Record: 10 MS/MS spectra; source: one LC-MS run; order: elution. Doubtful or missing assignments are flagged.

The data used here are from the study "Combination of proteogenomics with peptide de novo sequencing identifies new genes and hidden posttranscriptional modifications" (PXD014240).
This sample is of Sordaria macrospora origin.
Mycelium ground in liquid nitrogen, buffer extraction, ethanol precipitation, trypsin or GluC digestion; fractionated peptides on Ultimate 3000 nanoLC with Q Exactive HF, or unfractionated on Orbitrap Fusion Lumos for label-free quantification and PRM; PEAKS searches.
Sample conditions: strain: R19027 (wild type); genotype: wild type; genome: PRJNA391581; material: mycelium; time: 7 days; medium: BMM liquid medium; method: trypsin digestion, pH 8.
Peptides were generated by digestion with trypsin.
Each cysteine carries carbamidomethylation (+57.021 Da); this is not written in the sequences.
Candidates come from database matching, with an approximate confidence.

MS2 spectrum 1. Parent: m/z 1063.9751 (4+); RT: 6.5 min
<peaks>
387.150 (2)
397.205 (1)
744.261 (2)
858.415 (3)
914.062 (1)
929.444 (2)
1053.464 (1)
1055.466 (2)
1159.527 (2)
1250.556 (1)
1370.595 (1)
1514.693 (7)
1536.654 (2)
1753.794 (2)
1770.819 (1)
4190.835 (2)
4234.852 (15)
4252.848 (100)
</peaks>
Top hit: no confident match

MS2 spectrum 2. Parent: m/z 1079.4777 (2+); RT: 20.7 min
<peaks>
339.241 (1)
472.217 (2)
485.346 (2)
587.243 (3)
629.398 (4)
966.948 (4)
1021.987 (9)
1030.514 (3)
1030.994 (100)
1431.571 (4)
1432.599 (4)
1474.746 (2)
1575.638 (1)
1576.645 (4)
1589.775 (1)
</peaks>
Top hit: unknown

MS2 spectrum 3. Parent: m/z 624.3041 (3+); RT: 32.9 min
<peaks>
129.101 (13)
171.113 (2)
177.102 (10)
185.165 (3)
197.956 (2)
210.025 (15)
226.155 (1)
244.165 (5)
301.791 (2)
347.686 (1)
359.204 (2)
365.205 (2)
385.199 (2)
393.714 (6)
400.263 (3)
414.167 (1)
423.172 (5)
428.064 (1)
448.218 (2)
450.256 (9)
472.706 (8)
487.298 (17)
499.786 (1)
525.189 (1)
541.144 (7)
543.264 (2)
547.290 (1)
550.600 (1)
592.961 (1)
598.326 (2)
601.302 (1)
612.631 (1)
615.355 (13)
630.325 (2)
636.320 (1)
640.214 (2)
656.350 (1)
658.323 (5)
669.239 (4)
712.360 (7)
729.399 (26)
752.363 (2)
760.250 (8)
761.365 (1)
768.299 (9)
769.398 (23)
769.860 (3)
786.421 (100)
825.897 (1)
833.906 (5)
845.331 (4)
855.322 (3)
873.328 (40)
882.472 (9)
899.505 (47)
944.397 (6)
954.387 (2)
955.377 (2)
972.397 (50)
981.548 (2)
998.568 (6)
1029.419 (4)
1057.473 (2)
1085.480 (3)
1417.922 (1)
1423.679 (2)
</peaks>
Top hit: no confident match

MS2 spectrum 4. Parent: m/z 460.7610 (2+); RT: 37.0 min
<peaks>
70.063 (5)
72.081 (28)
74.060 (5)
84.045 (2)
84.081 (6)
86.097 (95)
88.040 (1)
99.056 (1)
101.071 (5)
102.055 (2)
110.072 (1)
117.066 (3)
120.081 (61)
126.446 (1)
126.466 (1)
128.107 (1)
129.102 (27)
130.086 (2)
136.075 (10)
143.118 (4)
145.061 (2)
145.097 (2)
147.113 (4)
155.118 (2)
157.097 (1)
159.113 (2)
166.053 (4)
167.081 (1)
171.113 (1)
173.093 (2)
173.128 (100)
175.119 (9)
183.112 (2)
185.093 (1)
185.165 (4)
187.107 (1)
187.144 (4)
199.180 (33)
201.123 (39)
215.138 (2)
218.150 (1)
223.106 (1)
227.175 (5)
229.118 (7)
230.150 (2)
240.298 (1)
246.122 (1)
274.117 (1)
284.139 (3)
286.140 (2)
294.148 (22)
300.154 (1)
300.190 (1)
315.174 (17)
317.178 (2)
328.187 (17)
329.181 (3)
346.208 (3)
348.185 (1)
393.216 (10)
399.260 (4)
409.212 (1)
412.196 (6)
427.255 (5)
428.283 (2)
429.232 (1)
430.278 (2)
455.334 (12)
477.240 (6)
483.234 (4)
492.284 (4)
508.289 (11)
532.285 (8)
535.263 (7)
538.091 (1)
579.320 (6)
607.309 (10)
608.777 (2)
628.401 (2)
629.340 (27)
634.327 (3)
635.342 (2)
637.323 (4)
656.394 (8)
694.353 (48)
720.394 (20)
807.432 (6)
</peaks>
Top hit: unassigned

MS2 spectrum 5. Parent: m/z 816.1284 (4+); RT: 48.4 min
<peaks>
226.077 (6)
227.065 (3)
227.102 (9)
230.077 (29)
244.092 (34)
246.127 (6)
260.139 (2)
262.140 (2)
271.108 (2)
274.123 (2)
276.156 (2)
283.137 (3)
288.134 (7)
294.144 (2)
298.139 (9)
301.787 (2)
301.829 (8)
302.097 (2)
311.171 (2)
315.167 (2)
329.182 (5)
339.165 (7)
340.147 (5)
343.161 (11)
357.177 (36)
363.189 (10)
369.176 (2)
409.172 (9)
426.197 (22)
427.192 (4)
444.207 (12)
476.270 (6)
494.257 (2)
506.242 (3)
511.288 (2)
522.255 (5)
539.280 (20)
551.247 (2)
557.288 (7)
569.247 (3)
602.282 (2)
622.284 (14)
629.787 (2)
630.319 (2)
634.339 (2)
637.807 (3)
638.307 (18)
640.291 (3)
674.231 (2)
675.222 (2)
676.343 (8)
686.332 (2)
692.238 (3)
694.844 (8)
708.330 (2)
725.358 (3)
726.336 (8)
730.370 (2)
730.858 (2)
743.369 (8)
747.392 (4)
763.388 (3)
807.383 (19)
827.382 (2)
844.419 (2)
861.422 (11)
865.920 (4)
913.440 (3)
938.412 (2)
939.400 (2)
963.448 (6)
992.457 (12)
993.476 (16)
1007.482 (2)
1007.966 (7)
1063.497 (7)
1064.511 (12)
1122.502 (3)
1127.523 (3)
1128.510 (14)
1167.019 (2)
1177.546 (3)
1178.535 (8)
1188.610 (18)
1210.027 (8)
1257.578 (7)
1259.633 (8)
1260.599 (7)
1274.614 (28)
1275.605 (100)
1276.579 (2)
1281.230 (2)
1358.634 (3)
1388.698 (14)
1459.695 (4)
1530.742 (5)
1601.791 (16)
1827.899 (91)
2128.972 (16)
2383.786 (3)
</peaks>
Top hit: no peptide assigned
Several fragments fit a peptide of similar m/z: DNLTLWTSSDNGEPEAAAEAPKAEEKTEEK, charge 4, m/z 815.89; its peaks: 230.077 = b2 | 276.156 = y2 | 343.161 = b3 | 444.207 = b4 | 506.242 = y4 | 634.339 = y5 | 743.369 = b6 | 763.388 = y6 | 844.419 = b7 | 1188.610 = y10 | 1388.698 = y12 | 1827.899 = y17

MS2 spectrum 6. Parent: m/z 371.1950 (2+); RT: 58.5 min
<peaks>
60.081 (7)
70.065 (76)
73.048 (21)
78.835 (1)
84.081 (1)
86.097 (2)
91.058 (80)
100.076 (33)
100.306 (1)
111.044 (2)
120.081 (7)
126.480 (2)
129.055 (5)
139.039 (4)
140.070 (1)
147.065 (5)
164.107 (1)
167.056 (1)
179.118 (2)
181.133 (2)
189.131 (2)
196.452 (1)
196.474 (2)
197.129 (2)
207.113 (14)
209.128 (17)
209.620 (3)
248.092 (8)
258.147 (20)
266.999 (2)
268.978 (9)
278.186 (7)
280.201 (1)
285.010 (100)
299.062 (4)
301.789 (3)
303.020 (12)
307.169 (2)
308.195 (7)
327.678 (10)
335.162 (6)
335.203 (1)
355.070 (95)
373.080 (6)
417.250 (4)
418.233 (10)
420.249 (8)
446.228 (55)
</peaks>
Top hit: unidentified

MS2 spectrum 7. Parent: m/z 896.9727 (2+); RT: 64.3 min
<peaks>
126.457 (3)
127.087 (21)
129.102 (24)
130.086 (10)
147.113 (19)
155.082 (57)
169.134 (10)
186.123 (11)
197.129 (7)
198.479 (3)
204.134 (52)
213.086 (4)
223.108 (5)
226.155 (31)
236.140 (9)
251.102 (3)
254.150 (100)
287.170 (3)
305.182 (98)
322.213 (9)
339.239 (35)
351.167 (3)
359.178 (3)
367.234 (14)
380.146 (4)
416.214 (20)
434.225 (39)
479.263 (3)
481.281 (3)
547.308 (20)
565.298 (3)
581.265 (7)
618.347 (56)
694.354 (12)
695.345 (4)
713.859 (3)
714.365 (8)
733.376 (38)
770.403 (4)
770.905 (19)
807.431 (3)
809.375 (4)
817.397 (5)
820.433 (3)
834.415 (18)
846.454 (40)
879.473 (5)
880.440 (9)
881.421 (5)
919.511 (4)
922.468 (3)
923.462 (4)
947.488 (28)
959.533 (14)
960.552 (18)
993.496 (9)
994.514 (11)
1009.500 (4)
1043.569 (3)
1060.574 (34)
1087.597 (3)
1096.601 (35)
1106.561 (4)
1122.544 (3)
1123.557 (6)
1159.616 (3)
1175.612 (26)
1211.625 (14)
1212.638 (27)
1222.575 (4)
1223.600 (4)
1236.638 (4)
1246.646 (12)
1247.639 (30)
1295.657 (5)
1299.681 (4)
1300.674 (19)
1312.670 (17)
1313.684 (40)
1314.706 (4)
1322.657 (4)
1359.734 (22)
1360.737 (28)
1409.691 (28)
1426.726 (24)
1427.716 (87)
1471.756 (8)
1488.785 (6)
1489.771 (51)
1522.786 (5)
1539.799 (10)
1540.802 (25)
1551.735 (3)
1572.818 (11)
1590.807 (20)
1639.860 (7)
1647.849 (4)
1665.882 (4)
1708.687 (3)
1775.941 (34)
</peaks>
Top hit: no peptide assigned

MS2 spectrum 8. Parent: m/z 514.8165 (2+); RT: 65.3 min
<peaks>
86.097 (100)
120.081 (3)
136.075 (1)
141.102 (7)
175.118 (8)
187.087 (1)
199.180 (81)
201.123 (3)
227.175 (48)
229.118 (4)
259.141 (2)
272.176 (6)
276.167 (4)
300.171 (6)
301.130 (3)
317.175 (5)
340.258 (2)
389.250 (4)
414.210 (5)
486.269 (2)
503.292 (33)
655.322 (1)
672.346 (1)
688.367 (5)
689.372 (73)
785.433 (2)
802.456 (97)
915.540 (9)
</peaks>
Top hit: LLREQLTR
Confidence: toss-up
Peaks accounted for: 86.097 = imm(L/I) | 175.118 = y1 | 199.180 = a2 | 227.175 = b2 | 259.141 = y2-NH3 | 276.167 = y2 | 389.250 = y3 | 414.210 = internal REQ | 785.433 = y6-NH3 | 802.456 = y6 | 915.540 = y7

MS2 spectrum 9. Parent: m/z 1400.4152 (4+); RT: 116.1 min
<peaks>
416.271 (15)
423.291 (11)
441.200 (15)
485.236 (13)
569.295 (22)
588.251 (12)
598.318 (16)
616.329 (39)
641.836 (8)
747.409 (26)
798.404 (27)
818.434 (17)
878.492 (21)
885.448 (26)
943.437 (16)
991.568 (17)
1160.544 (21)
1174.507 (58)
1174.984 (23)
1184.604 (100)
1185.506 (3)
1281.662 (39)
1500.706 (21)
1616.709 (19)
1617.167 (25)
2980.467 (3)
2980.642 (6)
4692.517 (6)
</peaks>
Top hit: unidentified

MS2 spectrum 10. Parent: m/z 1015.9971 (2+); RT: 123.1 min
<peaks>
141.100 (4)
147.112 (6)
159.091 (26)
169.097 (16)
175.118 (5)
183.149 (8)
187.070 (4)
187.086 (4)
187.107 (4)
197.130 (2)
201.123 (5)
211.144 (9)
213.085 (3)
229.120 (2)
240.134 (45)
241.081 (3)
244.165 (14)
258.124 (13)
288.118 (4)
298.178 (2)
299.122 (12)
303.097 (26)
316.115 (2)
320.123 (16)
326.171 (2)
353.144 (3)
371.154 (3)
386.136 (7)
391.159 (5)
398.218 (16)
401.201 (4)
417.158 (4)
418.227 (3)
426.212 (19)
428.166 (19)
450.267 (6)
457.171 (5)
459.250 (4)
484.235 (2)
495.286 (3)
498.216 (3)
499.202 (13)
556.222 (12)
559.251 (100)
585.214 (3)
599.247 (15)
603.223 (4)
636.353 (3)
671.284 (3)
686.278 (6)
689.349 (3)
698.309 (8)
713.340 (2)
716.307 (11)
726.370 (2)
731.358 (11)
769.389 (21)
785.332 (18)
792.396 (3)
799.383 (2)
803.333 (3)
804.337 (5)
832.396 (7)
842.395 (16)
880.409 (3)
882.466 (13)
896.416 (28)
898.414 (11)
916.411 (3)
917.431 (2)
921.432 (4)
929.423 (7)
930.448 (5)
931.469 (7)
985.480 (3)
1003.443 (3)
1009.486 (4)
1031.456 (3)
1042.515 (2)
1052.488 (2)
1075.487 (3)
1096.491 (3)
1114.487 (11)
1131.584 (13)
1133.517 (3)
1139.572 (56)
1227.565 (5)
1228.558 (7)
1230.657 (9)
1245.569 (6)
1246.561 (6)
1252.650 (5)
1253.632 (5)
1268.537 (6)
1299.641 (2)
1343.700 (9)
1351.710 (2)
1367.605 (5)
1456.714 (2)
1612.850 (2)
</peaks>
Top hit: no reliable match